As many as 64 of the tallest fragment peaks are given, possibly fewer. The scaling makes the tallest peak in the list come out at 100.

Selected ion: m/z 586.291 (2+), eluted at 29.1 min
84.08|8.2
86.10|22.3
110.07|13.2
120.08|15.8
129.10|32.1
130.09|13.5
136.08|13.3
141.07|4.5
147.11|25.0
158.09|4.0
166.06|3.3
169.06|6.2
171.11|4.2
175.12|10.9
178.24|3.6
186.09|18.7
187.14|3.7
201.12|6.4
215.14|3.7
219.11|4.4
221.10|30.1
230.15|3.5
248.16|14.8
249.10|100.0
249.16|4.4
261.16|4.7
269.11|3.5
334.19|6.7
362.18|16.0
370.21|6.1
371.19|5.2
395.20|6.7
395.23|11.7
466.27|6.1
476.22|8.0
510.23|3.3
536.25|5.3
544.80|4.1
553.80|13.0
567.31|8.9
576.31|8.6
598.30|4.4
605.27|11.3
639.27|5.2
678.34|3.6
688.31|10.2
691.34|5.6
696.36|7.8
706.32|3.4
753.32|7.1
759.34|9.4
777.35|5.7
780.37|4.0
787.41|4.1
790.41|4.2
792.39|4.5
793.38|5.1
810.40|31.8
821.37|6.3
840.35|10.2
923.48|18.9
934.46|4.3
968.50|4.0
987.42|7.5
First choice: [-18.0106]-EHINETAFTK
Confidence: 75%
Observed mass: 1170.567 Da
Matched peaks:
- 84.08: imm K-NH3
- 86.10: imm L/I
- 110.07: imm H
- 120.08: imm F
- 129.10: y1-H2O
- 130.09: y1-NH3
- 147.11: y1
- 219.11: internal AF
- 221.10: a2
- 230.15: y2-H2O
- 248.16: y2
- 249.10: b2
- 334.19: a3
- 362.18: b3
- 395.23: y3
- 466.27: y4
- 476.22: b4
- 567.31: y5
- 605.27: b5
- 678.34: y6-H2O
- 688.31: b6-H2O
- 696.36: y6
- 706.32: b6
- 759.34: b7-H2O
- 777.35: b7
- 792.39: y7-H2O
- 793.38: y7-NH3
- 810.40: y7
- 923.48: y8

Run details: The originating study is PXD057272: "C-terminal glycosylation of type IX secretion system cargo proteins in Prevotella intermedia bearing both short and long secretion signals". The sample comes from Prevotella intermedia ATCC 25611 = DSM 20706. Conditions of this sample: strain: ATCC 25611; medium: brain-heart infusion and tryptic soy broth with hemin, vitamin K and cysteine; time: 24 h growth. Proteins were subjected to digestion with trypsin. Acquisition was done on Orbitrap Fusion Lumos.